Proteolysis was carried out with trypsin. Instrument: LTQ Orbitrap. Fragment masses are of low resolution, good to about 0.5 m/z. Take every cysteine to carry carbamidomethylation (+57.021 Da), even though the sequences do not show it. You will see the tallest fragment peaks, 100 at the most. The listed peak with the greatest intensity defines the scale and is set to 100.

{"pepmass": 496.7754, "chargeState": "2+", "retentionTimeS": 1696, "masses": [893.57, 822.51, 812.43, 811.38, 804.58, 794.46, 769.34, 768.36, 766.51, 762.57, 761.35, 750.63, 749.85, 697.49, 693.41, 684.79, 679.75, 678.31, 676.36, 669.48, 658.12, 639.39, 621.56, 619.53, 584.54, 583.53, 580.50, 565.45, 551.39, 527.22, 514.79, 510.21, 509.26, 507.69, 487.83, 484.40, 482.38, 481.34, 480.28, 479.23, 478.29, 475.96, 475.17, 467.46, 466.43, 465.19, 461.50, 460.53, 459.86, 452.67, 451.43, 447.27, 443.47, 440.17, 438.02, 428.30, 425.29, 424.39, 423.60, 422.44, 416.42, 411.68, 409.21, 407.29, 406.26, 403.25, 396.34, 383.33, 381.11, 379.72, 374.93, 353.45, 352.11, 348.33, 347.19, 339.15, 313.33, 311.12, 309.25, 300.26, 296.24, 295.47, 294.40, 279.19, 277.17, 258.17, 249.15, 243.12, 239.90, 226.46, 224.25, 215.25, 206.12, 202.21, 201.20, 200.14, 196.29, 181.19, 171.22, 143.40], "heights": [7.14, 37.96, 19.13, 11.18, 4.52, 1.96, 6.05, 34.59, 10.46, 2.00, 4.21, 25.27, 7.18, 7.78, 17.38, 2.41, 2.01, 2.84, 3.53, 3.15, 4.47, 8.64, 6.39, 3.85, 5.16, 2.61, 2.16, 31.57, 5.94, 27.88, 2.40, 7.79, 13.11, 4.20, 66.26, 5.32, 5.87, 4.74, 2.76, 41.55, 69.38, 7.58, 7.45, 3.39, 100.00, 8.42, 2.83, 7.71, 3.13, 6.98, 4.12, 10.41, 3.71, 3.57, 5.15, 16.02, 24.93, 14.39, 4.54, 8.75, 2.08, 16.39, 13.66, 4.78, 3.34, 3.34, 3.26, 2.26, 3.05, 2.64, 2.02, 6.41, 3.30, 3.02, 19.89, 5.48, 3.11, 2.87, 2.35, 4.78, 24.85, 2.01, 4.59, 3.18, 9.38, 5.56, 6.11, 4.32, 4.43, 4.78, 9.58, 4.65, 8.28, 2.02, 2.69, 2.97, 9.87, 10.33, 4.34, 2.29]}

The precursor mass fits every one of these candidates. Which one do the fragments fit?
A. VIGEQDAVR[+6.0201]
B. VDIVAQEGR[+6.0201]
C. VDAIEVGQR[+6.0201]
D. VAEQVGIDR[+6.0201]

D - VAEQVGIDR[+6.0201].

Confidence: 0.99
What each peak is: b2 = 171.22 | y1 = 181.19 | y2-17 = 279.19 | y2 = 296.24 | b3 = 300.26 | y6^2+ = 347.19 | y3 = 409.21 | y7^2+ = 411.68 | b4 = 428.30 | y8^2+ = 447.27 | y4 = 466.43 | y4 13C = 467.46 | precursor-18^2+ = 487.83 | b5-18 = 509.26 | b5 = 527.22 | y5 = 565.45 | y6 = 693.41 | b7 = 697.49 | b8-18 = 794.46 | b8 = 812.43 | y7 = 822.51 | y8 = 893.57